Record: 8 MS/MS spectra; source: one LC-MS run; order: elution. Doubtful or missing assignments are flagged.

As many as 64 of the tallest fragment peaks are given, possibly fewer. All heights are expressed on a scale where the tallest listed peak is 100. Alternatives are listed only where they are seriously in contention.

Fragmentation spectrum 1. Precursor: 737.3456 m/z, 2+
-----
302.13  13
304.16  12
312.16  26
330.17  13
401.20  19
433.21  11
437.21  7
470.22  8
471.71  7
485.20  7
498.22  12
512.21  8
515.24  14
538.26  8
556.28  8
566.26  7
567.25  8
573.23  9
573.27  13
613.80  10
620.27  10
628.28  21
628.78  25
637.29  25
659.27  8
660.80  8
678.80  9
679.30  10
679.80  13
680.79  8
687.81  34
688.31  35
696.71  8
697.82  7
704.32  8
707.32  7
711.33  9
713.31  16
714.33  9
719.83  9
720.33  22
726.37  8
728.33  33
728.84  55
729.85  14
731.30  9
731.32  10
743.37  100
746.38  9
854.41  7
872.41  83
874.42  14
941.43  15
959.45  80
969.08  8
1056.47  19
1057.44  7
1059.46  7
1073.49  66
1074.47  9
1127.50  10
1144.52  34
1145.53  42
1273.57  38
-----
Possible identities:
1. VTEANSELT(-18.01)NEER - 0.60
2. VTEANSELTNE(-18.01)ER - 0.20
These differ only in where the modification sits.
Labelled peaks, assuming the first:
-----
302.13  13 (internal TEA)
304.16  12 (y2)
312.16  26 (b3-18)
330.17  13 (b3)
401.20  19 (b4)
433.21  11 (y3)
437.21  7 (none)
470.22  8 (none)
471.71  7 (y8-17(2+))
485.20  7 (none)
498.22  12 (b5-17)
512.21  8 (none)
515.24  14 (b5)
538.26  8 (none)
556.28  8 (none)
566.26  7 (none)
567.25  8 (none)
573.23  9 (none)
573.27  13 (none)
613.80  10 (none)
620.27  10 (none)
628.28  21 (y11-18(2+))
628.78  25 (y11-17(2+))
637.29  25 (y11(2+))
659.27  8 (none)
660.80  8 (none)
678.80  9 (y12-18(2+))
679.30  10 (y12-17(2+))
679.80  13 (y12-17(2+) isotope)
680.79  8 (none)
687.81  34 (y12(2+))
688.31  35 (y12(2+) isotope)
696.71  8 (none)
697.82  7 (none)
704.32  8 (none)
707.32  7 (none)
711.33  9 (none)
713.31  16 (b7-18)
714.33  9 (none)
719.83  9 (none)
720.33  22 (none)
726.37  8 (none)
728.33  33 (precursor-18(2+))
728.84  55 (precursor-17(2+))
729.85  14 (none)
731.30  9 (none)
731.32  10 (b7)
743.37  100 (y6)
746.38  9 (none)
854.41  7 (y7-18)
872.41  83 (y7)
874.42  14 (none)
941.43  15 (y8-18)
959.45  80 (y8)
969.08  8 (none)
1056.47  19 (y9-17)
1057.44  7 (none)
1059.46  7 (none)
1073.49  66 (y9)
1074.47  9 (none)
1127.50  10 (y10-17)
1144.52  34 (y10)
1145.53  42 (y10 isotope)
1273.57  38 (y11)
-----

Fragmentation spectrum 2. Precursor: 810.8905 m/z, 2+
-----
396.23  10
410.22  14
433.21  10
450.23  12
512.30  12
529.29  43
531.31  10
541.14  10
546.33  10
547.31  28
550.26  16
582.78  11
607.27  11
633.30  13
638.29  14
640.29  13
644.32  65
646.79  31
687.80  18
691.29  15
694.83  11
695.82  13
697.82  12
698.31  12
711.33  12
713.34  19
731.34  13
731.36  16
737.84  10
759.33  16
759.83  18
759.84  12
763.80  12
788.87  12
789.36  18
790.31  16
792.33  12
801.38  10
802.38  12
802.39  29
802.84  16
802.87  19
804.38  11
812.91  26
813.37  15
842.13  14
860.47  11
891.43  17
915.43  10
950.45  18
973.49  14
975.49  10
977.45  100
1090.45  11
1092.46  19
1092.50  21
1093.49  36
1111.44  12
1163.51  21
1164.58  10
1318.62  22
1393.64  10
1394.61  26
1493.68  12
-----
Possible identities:
1. KVTEAN(+0.98)SELTNEER - 0.99
Labelled peaks:
-----
396.23  10 (none)
410.22  14 (none)
433.21  10 (y3)
450.23  12 (none)
512.30  12 (none)
529.29  43 (b5)
531.31  10 (none)
541.14  10 (none)
546.33  10 (none)
547.31  28 (none)
550.26  16 (none)
582.78  11 (none)
607.27  11 (none)
633.30  13 (none)
638.29  14 (none)
640.29  13 (none)
644.32  65 (b6)
646.79  31 (y11(2+))
687.80  18 (none)
691.29  15 (none)
694.83  11 (none)
695.82  13 (none)
697.82  12 (none)
698.31  12 (none)
711.33  12 (none)
713.34  19 (b7-18)
731.34  13 (none)
731.36  16 (b7)
737.84  10 (y13-18(2+))
759.33  16 (none)
759.83  18 (none)
759.84  12 (none)
763.80  12 (none)
788.87  12 (none)
789.36  18 (none)
790.31  16 (none)
792.33  12 (none)
801.38  10 (none)
802.38  12 (precursor-17(2+))
802.39  29 (none)
802.84  16 (none)
802.87  19 (none)
804.38  11 (none)
812.91  26 (none)
813.37  15 (none)
842.13  14 (none)
860.47  11 (none)
891.43  17 (none)
915.43  10 (none)
950.45  18 (none)
973.49  14 (b9)
975.49  10 (none)
977.45  100 (y8)
1090.45  11 (none)
1092.46  19 (none)
1092.50  21 (y9)
1093.49  36 (none)
1111.44  12 (none)
1163.51  21 (y10)
1164.58  10 (none)
1318.62  22 (none)
1393.64  10 (none)
1394.61  26 (none)
1493.68  12 (none)
-----

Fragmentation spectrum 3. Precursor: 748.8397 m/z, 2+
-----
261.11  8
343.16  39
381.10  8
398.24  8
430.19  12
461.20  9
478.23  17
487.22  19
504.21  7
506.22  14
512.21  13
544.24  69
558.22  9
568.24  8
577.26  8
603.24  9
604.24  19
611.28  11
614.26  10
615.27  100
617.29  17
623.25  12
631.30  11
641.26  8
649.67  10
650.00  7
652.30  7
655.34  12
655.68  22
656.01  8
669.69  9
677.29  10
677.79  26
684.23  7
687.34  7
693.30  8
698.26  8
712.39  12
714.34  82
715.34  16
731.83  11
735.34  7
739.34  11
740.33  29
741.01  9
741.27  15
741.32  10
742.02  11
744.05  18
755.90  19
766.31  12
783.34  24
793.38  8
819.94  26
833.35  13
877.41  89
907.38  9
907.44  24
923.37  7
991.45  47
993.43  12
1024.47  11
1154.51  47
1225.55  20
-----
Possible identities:
1. AAEAYNYVAGGED(-18.01)GK - 0.45
2. AAEAYNYVAGGE(-18.01)DGK - 0.40
These differ only in where the modification sits.
Labelled peaks, assuming the first:
-----
261.11  8 (none)
343.16  39 (b4)
381.10  8 (none)
398.24  8 (none)
430.19  12 (y4)
461.20  9 (none)
478.23  17 (a5)
487.22  19 (y5)
504.21  7 (none)
506.22  14 (b5)
512.21  13 (internal AYNY)
544.24  69 (y6)
558.22  9 (none)
568.24  8 (none)
577.26  8 (none)
603.24  9 (b6-17)
604.24  19 (none)
611.28  11 (none)
614.26  10 (none)
615.27  100 (y7)
617.29  17 (none)
623.25  12 (none)
631.30  11 (none)
641.26  8 (none)
649.67  10 (none)
650.00  7 (none)
652.30  7 (none)
655.34  12 (none)
655.68  22 (none)
656.01  8 (none)
669.69  9 (none)
677.29  10 (none)
677.79  26 (y13(2+))
684.23  7 (none)
687.34  7 (none)
693.30  8 (none)
698.26  8 (none)
712.39  12 (none)
714.34  82 (y8)
715.34  16 (none)
731.83  11 (none)
735.34  7 (none)
739.34  11 (none)
740.33  29 (precursor-17(2+))
741.01  9 (none)
741.27  15 (none)
741.32  10 (none)
742.02  11 (none)
744.05  18 (none)
755.90  19 (none)
766.31  12 (b7-17)
783.34  24 (b7)
793.38  8 (none)
819.94  26 (none)
833.35  13 (none)
877.41  89 (y9)
907.38  9 (none)
907.44  24 (none)
923.37  7 (none)
991.45  47 (y10)
993.43  12 (b10-17)
1024.47  11 (none)
1154.51  47 (y11)
1225.55  20 (y12)
-----

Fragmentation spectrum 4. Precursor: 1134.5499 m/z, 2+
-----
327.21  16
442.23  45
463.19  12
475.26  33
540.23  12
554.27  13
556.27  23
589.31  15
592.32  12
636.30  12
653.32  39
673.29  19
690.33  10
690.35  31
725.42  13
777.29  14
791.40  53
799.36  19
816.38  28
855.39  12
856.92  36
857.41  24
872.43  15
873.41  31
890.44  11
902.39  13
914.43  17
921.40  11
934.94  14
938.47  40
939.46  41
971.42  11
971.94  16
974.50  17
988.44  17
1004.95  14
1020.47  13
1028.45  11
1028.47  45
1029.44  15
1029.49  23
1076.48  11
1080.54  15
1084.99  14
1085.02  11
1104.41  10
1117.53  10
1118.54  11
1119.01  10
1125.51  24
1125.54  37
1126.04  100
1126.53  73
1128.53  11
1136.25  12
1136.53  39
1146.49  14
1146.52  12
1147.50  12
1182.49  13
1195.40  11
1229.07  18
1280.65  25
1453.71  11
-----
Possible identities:
1. VINDNPYGN(+0.98)GTAIFTTNGATAR - 0.98
Labelled peaks:
-----
327.21  16 (b3)
442.23  45 (b4)
463.19  12 (none)
475.26  33 (y5)
540.23  12 (none)
554.27  13 (none)
556.27  23 (b5)
589.31  15 (y6)
592.32  12 (none)
636.30  12 (b6-17)
653.32  39 (b6)
673.29  19 (none)
690.33  10 (none)
690.35  31 (y7)
725.42  13 (none)
777.29  14 (none)
791.40  53 (y8)
799.36  19 (b7-17)
816.38  28 (b7)
855.39  12 (b8-18)
856.92  36 (y17(2+))
857.41  24 (none)
872.43  15 (none)
873.41  31 (b8)
890.44  11 (none)
902.39  13 (none)
914.43  17 (none)
921.40  11 (none)
934.94  14 (none)
938.47  40 (y9)
939.46  41 (none)
971.42  11 (b9-17)
971.94  16 (none)
974.50  17 (none)
988.44  17 (b9)
1004.95  14 (none)
1020.47  13 (none)
1028.45  11 (b10-17)
1028.47  45 (y20(2+))
1029.44  15 (none)
1029.49  23 (none)
1076.48  11 (none)
1080.54  15 (none)
1084.99  14 (none)
1085.02  11 (y21(2+))
1104.41  10 (none)
1117.53  10 (none)
1118.54  11 (none)
1119.01  10 (none)
1125.51  24 (none)
1125.54  37 (precursor-18(2+))
1126.04  100 (precursor-17(2+))
1126.53  73 (none)
1128.53  11 (none)
1136.25  12 (none)
1136.53  39 (none)
1146.49  14 (none)
1146.52  12 (b11)
1147.50  12 (none)
1182.49  13 (none)
1195.40  11 (none)
1229.07  18 (none)
1280.65  25 (y13)
1453.71  11 (none)
-----

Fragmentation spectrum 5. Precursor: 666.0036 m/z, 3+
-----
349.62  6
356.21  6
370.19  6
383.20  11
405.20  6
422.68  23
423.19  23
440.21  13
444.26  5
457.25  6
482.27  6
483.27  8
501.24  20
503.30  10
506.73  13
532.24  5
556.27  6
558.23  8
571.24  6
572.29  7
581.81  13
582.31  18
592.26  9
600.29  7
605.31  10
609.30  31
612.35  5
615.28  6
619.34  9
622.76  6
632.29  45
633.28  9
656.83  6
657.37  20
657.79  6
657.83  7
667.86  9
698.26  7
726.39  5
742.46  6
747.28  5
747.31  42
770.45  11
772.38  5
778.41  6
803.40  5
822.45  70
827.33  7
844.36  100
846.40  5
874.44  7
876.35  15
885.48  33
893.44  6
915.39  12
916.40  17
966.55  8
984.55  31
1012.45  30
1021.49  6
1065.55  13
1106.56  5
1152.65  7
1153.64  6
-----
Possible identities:
1. KGFIGPGIDVPAPDMGT(-18.01)GER - 0.55
2. KGFIGPGIDVPAPDMGTGE(-18.01)R - 0.30
These differ only in where the modification sits.
Labelled peaks, assuming the first:
-----
349.62  6 (none)
356.21  6 (none)
370.19  6 (none)
383.20  11 (none)
405.20  6 (none)
422.68  23 (y8(2+))
423.19  23 (y8(2+) isotope)
440.21  13 (none)
444.26  5 (none)
457.25  6 (none)
482.27  6 (none)
483.27  8 (none)
501.24  20 (y5)
503.30  10 (b5)
506.73  13 (y10(2+))
532.24  5 (none)
556.27  6 (y11(2+))
558.23  8 (none)
571.24  6 (none)
572.29  7 (none)
581.81  13 (none)
582.31  18 (none)
592.26  9 (none)
600.29  7 (none)
605.31  10 (none)
609.30  31 (none)
612.35  5 (none)
615.28  6 (none)
619.34  9 (none)
622.76  6 (none)
632.29  45 (y6)
633.28  9 (none)
656.83  6 (none)
657.37  20 (b7)
657.79  6 (none)
657.83  7 (none)
667.86  9 (none)
698.26  7 (none)
726.39  5 (none)
742.46  6 (a8)
747.28  5 (none)
747.31  42 (y7)
770.45  11 (b8)
772.38  5 (none)
778.41  6 (none)
803.40  5 (none)
822.45  70 (none)
827.33  7 (y8-17)
844.36  100 (y8)
846.40  5 (none)
874.44  7 (none)
876.35  15 (none)
885.48  33 (b9)
893.44  6 (none)
915.39  12 (y9)
916.40  17 (none)
966.55  8 (b10-18)
984.55  31 (b10)
1012.45  30 (y10)
1021.49  6 (none)
1065.55  13 (none)
1106.56  5 (none)
1152.65  7 (b12)
1153.64  6 (none)
-----

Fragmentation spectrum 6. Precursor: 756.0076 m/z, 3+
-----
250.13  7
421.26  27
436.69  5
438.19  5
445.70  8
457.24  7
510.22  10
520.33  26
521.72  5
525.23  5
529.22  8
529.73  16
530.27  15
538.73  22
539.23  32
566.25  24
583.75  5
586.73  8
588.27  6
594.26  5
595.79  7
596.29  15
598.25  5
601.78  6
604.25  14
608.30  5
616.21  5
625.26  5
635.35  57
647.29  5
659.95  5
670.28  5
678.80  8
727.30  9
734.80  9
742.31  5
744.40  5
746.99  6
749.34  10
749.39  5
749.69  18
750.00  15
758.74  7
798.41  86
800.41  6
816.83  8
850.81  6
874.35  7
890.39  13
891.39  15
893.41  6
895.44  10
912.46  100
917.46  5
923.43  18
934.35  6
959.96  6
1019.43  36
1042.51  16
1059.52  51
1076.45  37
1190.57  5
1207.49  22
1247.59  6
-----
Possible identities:
1. STNTK(+57.02)DDAEGMFNYDVFVR - 0.65
Labelled peaks:
-----
250.13  7 (none)
421.26  27 (y3)
436.69  5 (b8-18(2+))
438.19  5 (none)
445.70  8 (b8(2+))
457.24  7 (none)
510.22  10 (b9(2+))
520.33  26 (y4)
521.72  5 (none)
525.23  5 (none)
529.22  8 (none)
529.73  16 (b10-18(2+))
530.27  15 (y8(2+))
538.73  22 (b10(2+))
539.23  32 (none)
566.25  24 (none)
583.75  5 (none)
586.73  8 (none)
588.27  6 (none)
594.26  5 (none)
595.79  7 (y9(2+))
596.29  15 (none)
598.25  5 (none)
601.78  6 (none)
604.25  14 (b11(2+))
608.30  5 (none)
616.21  5 (none)
625.26  5 (none)
635.35  57 (y5)
647.29  5 (none)
659.95  5 (none)
670.28  5 (none)
678.80  8 (none)
727.30  9 (none)
734.80  9 (b13(2+))
742.31  5 (none)
744.40  5 (none)
746.99  6 (none)
749.34  10 (none)
749.39  5 (none)
749.69  18 (none)
750.00  15 (precursor-18(3+))
758.74  7 (none)
798.41  86 (y6)
800.41  6 (none)
816.83  8 (none)
850.81  6 (none)
874.35  7 (none)
890.39  13 (b8)
891.39  15 (none)
893.41  6 (none)
895.44  10 (y7-17)
912.46  100 (y7)
917.46  5 (none)
923.43  18 (none)
934.35  6 (none)
959.96  6 (none)
1019.43  36 (b9)
1042.51  16 (y8-17)
1059.52  51 (y8)
1076.45  37 (b10)
1190.57  5 (y9)
1207.49  22 (b11)
1247.59  6 (y10)
-----

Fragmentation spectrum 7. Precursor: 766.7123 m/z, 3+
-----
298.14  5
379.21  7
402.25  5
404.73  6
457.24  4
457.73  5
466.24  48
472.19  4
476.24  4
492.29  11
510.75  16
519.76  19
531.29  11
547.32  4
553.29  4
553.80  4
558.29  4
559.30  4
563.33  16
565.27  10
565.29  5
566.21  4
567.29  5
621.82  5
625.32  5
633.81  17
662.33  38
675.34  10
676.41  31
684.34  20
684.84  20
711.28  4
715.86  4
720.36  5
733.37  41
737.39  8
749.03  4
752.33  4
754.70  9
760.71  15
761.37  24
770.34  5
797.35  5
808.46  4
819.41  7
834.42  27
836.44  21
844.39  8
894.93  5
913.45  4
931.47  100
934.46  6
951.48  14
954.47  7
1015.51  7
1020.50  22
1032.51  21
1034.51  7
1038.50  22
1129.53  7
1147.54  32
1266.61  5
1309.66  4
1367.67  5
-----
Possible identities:
1. QIHLALC(+57.02)DSIDTPTAME(+14.02)NVR - 0.45
2. QIHLALC(+57.02)DSIDTPTAMENVR(+14.02) - 0.45
These differ only in where the modification sits.
Labelled peaks, assuming the first:
-----
298.14  5 (none)
379.21  7 (b3)
402.25  5 (none)
404.73  6 (none)
457.24  4 (y8-18(2+))
457.73  5 (none)
466.24  48 (y8(2+))
472.19  4 (none)
476.24  4 (b8(2+))
492.29  11 (b4)
510.75  16 (b9-18(2+))
519.76  19 (b9(2+))
531.29  11 (y4)
547.32  4 (none)
553.29  4 (none)
553.80  4 (none)
558.29  4 (none)
559.30  4 (none)
563.33  16 (b5)
565.27  10 (y10-18(2+))
565.29  5 (none)
566.21  4 (none)
567.29  5 (b10-18(2+))
621.82  5 (y11-18(2+))
625.32  5 (none)
633.81  17 (b11(2+))
662.33  38 (y5)
675.34  10 (b12-18(2+))
676.41  31 (b6)
684.34  20 (b12(2+))
684.84  20 (b12(2+) isotope)
711.28  4 (none)
715.86  4 (none)
720.36  5 (none)
733.37  41 (y6)
737.39  8 (none)
749.03  4 (none)
752.33  4 (none)
754.70  9 (none)
760.71  15 (precursor-18(3+))
761.37  24 (none)
770.34  5 (none)
797.35  5 (none)
808.46  4 (none)
819.41  7 (b7-17)
834.42  27 (y7)
836.44  21 (none)
844.39  8 (none)
894.93  5 (y16-18(2+))
913.45  4 (none)
931.47  100 (y8)
934.46  6 (none)
951.48  14 (b8)
954.47  7 (none)
1015.51  7 (none)
1020.50  22 (b9-18)
1032.51  21 (y9)
1034.51  7 (none)
1038.50  22 (b9)
1129.53  7 (y10-18)
1147.54  32 (y10)
1266.61  5 (b11)
1309.66  4 (none)
1367.67  5 (b12)
-----

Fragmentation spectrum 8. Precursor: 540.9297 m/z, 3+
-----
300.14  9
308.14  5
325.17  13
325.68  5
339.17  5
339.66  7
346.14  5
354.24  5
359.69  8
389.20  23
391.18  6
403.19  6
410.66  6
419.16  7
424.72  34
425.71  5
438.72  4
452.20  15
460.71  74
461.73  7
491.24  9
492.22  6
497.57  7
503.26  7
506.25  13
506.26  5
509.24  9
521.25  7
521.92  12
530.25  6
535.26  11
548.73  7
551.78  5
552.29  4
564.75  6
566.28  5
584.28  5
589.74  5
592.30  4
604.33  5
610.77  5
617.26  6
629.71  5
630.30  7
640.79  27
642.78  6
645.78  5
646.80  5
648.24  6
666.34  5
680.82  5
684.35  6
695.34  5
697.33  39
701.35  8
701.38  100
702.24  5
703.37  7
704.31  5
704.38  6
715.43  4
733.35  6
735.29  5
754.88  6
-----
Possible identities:
1. NLIAINQDPLGAMGR with a calcium ion in place of two protons (+37.947 Da); the site is not settled - 0.40
Labelled peaks:
-----
300.14  9 (none)
308.14  5 (none)
325.17  13 (none)
325.68  5 (none)
339.17  5 (none)
339.66  7 (none)
346.14  5 (none)
354.24  5 (none)
359.69  8 (none)
389.20  23 (none)
391.18  6 (none)
403.19  6 (none)
410.66  6 (none)
419.16  7 (y8-17(2+))
424.72  34 (none)
425.71  5 (none)
438.72  4 (none)
452.20  15 (none)
460.71  74 (none)
461.73  7 (none)
491.24  9 (y5)
492.22  6 (none)
497.57  7 (none)
503.26  7 (none)
506.25  13 (none)
506.26  5 (none)
509.24  9 (none)
521.25  7 (none)
521.92  12 (none)
530.25  6 (none)
535.26  11 (precursor-17(3+))
548.73  7 (y10(2+))
551.78  5 (none)
552.29  4 (none)
564.75  6 (none)
566.28  5 (none)
584.28  5 (none)
589.74  5 (none)
592.30  4 (none)
604.33  5 (y6)
610.77  5 (none)
617.26  6 (none)
629.71  5 (none)
630.30  7 (none)
640.79  27 (y12(2+))
642.78  6 (none)
645.78  5 (none)
646.80  5 (none)
648.24  6 (none)
666.34  5 (none)
680.82  5 (none)
684.35  6 (y7-17)
695.34  5 (none)
697.33  39 (y13(2+))
701.35  8 (none)
701.38  100 (y7)
702.24  5 (none)
703.37  7 (none)
704.31  5 (none)
704.38  6 (none)
715.43  4 (none)
733.35  6 (none)
735.29  5 (none)
754.88  6 (none)
-----

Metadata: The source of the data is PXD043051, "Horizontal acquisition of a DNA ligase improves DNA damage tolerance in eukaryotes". Species of origin: Adineta vaga. Recorded for this sample: material: whole animal soluble protein extract. Protein cleavage by trypsin. Data were collected on timsTOF Pro.